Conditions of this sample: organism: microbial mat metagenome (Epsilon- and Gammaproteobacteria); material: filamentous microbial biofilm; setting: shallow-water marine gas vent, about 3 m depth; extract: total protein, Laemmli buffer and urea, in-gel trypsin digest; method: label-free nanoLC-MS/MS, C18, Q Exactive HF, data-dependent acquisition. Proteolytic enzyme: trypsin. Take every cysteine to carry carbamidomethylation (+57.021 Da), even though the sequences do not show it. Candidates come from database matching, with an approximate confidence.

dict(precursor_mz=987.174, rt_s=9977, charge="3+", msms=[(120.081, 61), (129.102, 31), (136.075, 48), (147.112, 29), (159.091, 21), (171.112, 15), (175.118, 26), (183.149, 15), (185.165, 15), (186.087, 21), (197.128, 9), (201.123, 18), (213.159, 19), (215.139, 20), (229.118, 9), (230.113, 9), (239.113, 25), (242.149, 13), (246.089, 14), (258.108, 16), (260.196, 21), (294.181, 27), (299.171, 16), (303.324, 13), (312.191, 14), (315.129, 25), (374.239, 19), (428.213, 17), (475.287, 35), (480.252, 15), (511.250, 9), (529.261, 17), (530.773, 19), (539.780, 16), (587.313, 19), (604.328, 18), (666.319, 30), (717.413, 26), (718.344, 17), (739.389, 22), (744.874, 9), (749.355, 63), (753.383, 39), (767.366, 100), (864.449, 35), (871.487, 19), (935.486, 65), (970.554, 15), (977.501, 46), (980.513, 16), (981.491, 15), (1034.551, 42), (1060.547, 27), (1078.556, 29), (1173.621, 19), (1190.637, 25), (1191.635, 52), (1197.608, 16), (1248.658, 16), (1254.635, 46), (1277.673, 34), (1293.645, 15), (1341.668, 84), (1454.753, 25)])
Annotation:
129.102 → y1-H2O
136.075 → immonium Y
147.112 → y1
171.112 → LG internal
186.087 → GQ internal
197.128 → LT-H2O internal
201.123 → LS internal
215.139 → LT internal
230.113 → QE-CO internal
239.113 → b2
242.149 → LQ internal
258.108 → QE internal
260.196 → y2
294.181 → TPL-H2O internal
299.171 → LGQ internal
312.191 → TPL internal
315.129 → QDA internal
374.239 → y3
428.213 → LQDA internal
475.287 → y4
480.252 → b4
530.773 → b10-H2O 2+
539.780 → b10 2+
604.328 → y5
666.319 → b6
717.413 → y6
744.874 → b14-NH3 2+
749.355 → b7-H2O
753.383 → b14 2+
767.366 → b7
864.449 → y7
871.487 → y8-CH4SO
935.486 → y8
970.554 → y9-CH4SO
977.501 → b9
981.491 → parent-NH3 3+
1034.551 → y9
1060.547 → b10-H2O
1078.556 → b10
1173.621 → b11-H2O
1190.637 → y11-CH4SO
1191.635 → b11
1197.608 → y10
1248.658 → b12
1254.635 → y11
1277.673 → y12-CH4SO
1293.645 → b24 2+
1341.668 → y12
1454.753 → y13
Best hit: THLQDATPLTLGQELSGYVAM[+15.9949]LETNLK
Posterior probability: 0.50
Close rivals: THLQDATPLTLGQEISGYVAM[+15.9949]LETNLK (0.50)
Leucine and isoleucine cannot be told apart here.
Neutral mass: 2958.500 Da